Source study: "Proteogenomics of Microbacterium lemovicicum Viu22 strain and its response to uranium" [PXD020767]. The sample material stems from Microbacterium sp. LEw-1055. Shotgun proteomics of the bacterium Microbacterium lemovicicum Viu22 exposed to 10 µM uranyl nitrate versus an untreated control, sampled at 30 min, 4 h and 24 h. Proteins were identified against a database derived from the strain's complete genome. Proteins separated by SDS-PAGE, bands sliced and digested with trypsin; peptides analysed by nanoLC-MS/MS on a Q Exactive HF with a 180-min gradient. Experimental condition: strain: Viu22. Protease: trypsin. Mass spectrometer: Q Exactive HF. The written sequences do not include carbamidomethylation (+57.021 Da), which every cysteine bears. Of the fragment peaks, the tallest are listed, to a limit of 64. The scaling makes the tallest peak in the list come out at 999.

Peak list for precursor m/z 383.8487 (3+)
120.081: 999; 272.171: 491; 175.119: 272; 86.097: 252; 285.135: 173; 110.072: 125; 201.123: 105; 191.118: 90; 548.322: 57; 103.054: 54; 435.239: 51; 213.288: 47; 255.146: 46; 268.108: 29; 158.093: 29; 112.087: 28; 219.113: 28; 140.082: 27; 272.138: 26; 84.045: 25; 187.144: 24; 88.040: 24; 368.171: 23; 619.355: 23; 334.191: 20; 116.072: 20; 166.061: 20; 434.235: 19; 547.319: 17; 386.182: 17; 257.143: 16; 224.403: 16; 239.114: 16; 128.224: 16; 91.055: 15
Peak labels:
y1 +R 175.12
y2 +P 272.17
b2 +FH 285.14
b3 +T 386.18
y1-17 158.09
y2-17 255.15
b3-18 368.17
a2 257.14
internal-HT 239.11
immonium E-18 84.05
immonium D 88.04
immonium H 110.07
immonium R-17 112.09
immonium F 120.08
Assignment: FHTETFDPR [95%]
Calculated mass: 1148.5251 Da | Cleavages seen: 4 of 8 | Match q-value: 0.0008 | Measured neutral mass: 1148.524 Da | Residues whose order the peaks leave open: F1-H2, E4-D7